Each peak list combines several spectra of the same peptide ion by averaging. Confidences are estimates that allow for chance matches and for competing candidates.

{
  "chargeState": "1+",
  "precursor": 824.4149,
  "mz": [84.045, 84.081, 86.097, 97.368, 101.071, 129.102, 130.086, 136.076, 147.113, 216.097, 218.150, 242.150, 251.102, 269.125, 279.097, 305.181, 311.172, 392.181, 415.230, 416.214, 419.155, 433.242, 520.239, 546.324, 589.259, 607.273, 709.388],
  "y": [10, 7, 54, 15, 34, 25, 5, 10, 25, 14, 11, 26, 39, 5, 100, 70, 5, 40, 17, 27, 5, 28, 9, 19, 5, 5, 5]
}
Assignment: DYLQSAK, 0.99
Calculated monoisotopic mass: 823.4076 Da
Cleavages seen: 6 of 6
Protein: D-tagatose-1,6-bisphosphate aldolase subunit GatY (gatY, P0C8J6)
Position in protein: 258-264
Organism: Escherichia coli
What each peak is: 147.113 is y1; 218.150 is y2; 305.181 is y3; 433.242 is y4; 546.324 is y5; 709.388 is y6; 279.097 is b2; 392.181 is b3; 520.239 is b4; 607.273 is b5; 129.102 is y1-H2O; 415.230 is y4-H2O; 416.214 is y4-NH3; 589.259 is b5-H2O; 251.102 is a2; 216.097 is int QS; 242.150 is int LQ; 84.045 is imm(Q-NH3); 84.081 is imm(K-NH3); 86.097 is imm(L/I); 101.071 is imm(Q); 136.076 is imm(Y)

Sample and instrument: Species sampled: Escherichia coli. Fragmentation | HCD.